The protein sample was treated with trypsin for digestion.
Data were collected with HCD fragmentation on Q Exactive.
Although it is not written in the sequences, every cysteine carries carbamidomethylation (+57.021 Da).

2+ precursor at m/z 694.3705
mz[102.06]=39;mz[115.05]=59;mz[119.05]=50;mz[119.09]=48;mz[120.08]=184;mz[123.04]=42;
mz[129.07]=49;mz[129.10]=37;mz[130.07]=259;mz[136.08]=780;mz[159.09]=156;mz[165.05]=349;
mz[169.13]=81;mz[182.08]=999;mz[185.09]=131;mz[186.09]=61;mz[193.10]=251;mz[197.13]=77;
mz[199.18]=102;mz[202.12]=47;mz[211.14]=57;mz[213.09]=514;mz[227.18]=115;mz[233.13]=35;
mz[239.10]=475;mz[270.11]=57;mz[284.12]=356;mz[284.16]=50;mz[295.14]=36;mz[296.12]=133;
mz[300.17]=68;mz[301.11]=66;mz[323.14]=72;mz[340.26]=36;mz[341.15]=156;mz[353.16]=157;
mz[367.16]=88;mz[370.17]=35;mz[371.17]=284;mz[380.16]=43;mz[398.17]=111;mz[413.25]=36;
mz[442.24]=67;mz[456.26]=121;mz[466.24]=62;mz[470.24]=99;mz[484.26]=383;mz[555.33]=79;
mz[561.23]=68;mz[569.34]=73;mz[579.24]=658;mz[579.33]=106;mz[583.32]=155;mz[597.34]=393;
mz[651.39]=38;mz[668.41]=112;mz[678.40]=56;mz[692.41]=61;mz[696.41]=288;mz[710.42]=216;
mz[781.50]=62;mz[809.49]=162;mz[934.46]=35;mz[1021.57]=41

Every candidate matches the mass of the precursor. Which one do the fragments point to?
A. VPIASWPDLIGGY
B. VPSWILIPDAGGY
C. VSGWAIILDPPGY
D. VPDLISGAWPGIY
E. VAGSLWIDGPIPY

B = VPSWILIPDAGGY.

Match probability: 0.99
Ions assigned:
  182.08 y1 +Y
  239.10 y2 +G
  296.12 y3 +G
  367.16 y4 +A
  579.24 y6 +PD
  197.13 b2 +VP
  284.16 b3 +S
  470.24 b4 +W
  583.32 b5 +I
  696.41 b6 +L
  809.49 b7 +I
  1021.57 b9 +PD
  561.23 y6-18
  678.40 b6-18
  169.13 a2
  442.24 a4
  555.33 a5
  668.41 a6
  781.50 a7
  115.05 GG internal
  129.07 AG internal
  185.09 PS internal
  186.09 AGG internal
  199.18 IL-28 internal
  211.14 IP internal
  213.09 PD internal
  227.18 IL internal
  284.12 PDA internal
  300.17 WI internal
  301.11 DAGG internal
  340.26 ILI internal
  341.15 PDAG internal
  353.16 PSW-18 internal
  371.17 PSW internal
  398.17 PDAGG internal
  413.25 WIL internal
  484.26 PSWI internal
  597.34 PSWIL internal
  710.42 PSWILI internal
  136.08 Imm-Y
  159.09 Imm-W